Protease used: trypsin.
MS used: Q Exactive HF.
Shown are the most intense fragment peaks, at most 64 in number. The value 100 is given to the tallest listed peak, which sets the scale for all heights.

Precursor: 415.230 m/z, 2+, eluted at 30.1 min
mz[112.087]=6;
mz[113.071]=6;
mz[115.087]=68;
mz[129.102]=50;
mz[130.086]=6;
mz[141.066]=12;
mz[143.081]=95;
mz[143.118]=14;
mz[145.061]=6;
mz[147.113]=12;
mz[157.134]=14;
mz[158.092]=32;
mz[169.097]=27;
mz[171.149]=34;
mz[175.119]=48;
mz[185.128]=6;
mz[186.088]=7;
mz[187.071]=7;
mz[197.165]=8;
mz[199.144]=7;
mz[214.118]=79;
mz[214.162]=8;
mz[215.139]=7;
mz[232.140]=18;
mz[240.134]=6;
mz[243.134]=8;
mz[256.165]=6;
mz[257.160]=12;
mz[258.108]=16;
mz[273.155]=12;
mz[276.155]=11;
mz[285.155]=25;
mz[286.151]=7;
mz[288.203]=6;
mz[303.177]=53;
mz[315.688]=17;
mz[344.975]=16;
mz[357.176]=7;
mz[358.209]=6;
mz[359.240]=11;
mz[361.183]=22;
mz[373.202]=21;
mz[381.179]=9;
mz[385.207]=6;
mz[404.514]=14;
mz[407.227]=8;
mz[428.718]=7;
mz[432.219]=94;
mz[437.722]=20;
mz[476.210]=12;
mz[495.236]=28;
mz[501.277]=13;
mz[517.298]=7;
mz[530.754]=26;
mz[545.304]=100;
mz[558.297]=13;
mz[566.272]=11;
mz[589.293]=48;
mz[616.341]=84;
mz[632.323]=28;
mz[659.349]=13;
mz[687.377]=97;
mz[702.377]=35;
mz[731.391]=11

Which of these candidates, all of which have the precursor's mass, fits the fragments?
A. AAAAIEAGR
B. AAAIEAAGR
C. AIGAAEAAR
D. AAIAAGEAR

Which one? A, AAAAIEAGR. Matched b and y ions by option: 11 for A, 7 for B, 2 for C and 5 for D.

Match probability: 0.99
Explained peaks: 112.087: R-NH3 immonium | 115.087: a2 | 143.081: b2 | 157.134: internal AI-CO | 158.092: y1-NH3 | 175.119: y1 | 185.128: internal AI | 214.118: b3 | 215.139: internal IE-CO | 232.140: y2 | 243.134: internal IE | 256.165: internal AAI | 257.160: a4 | 258.108: internal EAG | 273.155: y5 2+ | 285.155: b4 | 286.151: y3-NH3 | 303.177: y3 | 432.219: y4 | 545.304: y5 | 616.341: y6 | 687.377: y7
Probable second peptide in the scan: VVDAAVEK (2+, m/z 415.73): 147.113: y1 | 199.144: b2 | 276.155: y2 | 385.207: b4 | 517.298: y5 | 632.323: y6 | 731.391: y7